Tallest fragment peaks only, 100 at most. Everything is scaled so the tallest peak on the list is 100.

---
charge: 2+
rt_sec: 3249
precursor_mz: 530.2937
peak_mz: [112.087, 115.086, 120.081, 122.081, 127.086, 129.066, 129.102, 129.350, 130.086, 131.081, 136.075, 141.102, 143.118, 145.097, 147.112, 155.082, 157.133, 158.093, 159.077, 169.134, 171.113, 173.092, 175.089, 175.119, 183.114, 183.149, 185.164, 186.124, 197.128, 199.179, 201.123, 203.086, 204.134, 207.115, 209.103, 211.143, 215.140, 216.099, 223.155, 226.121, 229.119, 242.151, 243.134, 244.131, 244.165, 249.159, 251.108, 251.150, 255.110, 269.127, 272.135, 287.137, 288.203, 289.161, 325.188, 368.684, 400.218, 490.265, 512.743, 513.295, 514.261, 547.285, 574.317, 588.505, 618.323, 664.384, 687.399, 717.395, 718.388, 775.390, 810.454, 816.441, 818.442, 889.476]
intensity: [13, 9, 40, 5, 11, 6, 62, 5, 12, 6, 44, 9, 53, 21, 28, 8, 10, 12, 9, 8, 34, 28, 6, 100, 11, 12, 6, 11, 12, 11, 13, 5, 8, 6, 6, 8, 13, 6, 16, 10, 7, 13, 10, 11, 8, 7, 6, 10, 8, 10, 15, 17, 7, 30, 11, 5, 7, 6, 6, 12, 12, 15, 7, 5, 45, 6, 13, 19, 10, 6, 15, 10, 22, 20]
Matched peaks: [(175.12, "y1"), (490.27, "y4"), (547.29, "y5"), (618.32, "y6"), (717.40, "y7"), (818.44, "y8"), (889.48, "y9"), (171.11, "b2"), (242.15, "b3"), (513.30, "b6"), (158.09, "y1-NH3"), (272.14, "y2-H2O"), (325.19, "b4-H2O"), (143.12, "a2"), (216.10, "int. AGS"), (112.09, "imm. R-NH3")]
Peptide matches:
1. GIATVAGSLDR, probability 99%
PTMs: none
Molecular formula: C44H78N14O16
Calculated monoisotopic mass: 1058.5720 Da
Precursor mass error: +0.8 ppm
Cleavages seen: 7 of 10
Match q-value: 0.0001
Protein: 3-hydroxybutyryl-CoA dehydrogenase (hbdA, Q1LRX8)
Residues: 42-52
Organism: Cupriavidus metallidurans
Observed mass: 1058.573 Da
Order not fixed by the main ion series: G1-I2, S8-D10

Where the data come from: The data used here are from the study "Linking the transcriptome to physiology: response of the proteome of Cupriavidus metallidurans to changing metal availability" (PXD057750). Material from Cupriavidus metallidurans CH34 was analysed. Experimental condition: medium: Tris-buffered mineral salt medium with sodium gluconate. Proteins were subjected to digestion with trypsin. Instrument used: Orbitrap Exploris 480. Fragmentation used: HCD.